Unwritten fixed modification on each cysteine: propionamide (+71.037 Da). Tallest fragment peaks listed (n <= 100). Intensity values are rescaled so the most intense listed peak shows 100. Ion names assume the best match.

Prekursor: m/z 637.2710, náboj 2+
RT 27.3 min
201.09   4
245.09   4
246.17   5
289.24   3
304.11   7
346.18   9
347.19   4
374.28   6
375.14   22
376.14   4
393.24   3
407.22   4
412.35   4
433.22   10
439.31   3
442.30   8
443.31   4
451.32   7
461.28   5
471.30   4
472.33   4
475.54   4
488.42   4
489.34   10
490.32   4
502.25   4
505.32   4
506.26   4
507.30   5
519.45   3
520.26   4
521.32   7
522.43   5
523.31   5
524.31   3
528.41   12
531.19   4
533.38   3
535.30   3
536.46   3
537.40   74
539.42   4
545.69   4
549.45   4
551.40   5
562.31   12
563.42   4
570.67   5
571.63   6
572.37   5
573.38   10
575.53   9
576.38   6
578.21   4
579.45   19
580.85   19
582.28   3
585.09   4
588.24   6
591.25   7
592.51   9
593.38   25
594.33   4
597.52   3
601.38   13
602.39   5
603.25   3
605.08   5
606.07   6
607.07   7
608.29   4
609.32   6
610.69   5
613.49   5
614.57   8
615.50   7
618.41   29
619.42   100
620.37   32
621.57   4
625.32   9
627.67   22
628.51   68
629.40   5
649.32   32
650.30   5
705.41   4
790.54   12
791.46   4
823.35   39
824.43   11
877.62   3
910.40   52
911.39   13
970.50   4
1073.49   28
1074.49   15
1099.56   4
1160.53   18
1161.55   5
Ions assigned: 304.11 (y2); 562.31 (y4); 649.32 (y5); 823.35 (y6); 910.40 (y7); 1073.49 (y8); 537.40 (y8 2+); 1160.53 (y9); 580.85 (y9 2+); 201.09 (b2); 451.32 (b4); 625.32 (b5); 970.50 (b8); 1099.56 (b9); 528.41 (y8-H2O 2+); 346.18 (b3-H2O); 433.22 (y3 or b4-H2O); 628.51 (p-H2O 2+); 563.42 (y4 isotope); 650.30 (y5 isotope); 824.43 (y6 isotope); 911.39 (y7 isotope); 1074.49 (y8 isotope); 1161.55 (y9 isotope)
Interpretation: ISYSCSEEER
Confidence in the match: 99%
Runners-up: nothing close
Modified residues: only the fixed ones | Molecular formula: C51H80N14O22S | Precursor error: -1.4 ppm | Matched intensity: 43% | Backbone bonds with an ion: 8 of 9 | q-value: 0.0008 | From protein: CRISPR-associated ATP-dependent helicase (CD630_24510, Q182D7) | Species: Clostridioides difficile | Measured neutral mass: 1272.527 Da | Stretches of unproven order: none

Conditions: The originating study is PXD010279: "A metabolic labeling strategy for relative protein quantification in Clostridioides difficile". This sample is of Clostridioides difficile 630 origin. The peptides result from digestion with trypsin. The spectra come from LTQ Orbitrap Velos, and fragmentation was by CID. Fragment masses are of low resolution, good to about 0.5 m/z.